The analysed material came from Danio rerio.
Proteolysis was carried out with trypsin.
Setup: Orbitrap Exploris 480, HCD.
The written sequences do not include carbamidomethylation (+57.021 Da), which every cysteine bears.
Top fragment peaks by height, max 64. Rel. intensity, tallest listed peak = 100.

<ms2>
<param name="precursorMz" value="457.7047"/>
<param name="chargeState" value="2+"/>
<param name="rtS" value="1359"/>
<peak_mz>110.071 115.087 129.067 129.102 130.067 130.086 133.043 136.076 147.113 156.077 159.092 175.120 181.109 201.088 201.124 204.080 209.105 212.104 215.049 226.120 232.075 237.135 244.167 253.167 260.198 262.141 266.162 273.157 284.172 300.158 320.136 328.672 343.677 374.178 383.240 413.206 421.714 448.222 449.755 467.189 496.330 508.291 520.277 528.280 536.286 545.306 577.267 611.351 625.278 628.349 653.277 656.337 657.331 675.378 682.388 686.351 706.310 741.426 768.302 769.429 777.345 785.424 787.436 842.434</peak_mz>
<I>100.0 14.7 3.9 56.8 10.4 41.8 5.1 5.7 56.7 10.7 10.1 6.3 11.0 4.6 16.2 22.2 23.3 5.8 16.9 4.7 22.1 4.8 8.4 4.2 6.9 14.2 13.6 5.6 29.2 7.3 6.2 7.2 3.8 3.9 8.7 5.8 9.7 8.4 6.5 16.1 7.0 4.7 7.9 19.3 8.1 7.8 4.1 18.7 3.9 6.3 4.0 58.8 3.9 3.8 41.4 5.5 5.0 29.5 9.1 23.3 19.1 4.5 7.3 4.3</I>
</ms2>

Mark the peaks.
110.071,Imm-H
129.102,y1-H2O
130.086,y1-NH3
147.113,y1
159.092,Imm-W
181.109,a2
209.105,b2
262.141,y2
320.136,b3-H2O
448.222,y3
467.189,b4
577.267,y4
625.278,a5
653.277,b5
706.310,y5
768.302,b6
777.345,y6

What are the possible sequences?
{"HAEEWDK": 0.99}

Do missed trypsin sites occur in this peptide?
No.

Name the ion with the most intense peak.
m/z 110.071 = Imm-H; the immonium ion of histidine.